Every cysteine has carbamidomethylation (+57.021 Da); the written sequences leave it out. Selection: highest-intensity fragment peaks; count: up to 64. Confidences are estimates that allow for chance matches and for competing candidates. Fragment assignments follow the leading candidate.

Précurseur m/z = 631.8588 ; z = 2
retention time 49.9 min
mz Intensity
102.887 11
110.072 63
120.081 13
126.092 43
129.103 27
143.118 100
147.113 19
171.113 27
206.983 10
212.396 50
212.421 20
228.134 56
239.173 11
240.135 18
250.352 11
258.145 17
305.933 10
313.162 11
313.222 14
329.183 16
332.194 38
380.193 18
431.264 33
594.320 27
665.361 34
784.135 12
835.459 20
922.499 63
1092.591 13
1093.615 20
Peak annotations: 147.113 (y1 +K), 332.194 (y3 +GQ), 431.264 (y4 +V), 594.320 (y5 +Y), 665.361 (y6 +A), 835.459 (y7 +K(+42.01)), 922.499 (y8 +S), 1092.591 (y10 +GL), 171.113 (b2 +GL), 228.134 (b3 +G), 129.103 (y1-H2O), 258.145 (y2-NH3), 143.118 (a2), 329.183 (internal SK(+42.01)A), 126.092 (immonium K(ac)-NH3)
Ranking:
- GLGLSK(+42.01)AYVGQK: 0.99
Modifications: acetylation on K6; Molecular formula: C57H95N15O17; Calculated monoisotopic mass: 1261.7030 Da; Error: +0.0 ppm; Share of listed intensity explained: 65%; Species: Homo sapiens; Observed mass: 1261.703 Da

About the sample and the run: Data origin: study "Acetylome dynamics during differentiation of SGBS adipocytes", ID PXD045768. Derived from Homo sapiens. The sample: strain: SGBS; material: differentiating adipocytes (cells); treatment: adipogenic differentiation; extract: acetyl-lysine immunoaffinity enriched peptides. Digestion enzyme: trypsin. The instrument used was Q Exactive HF.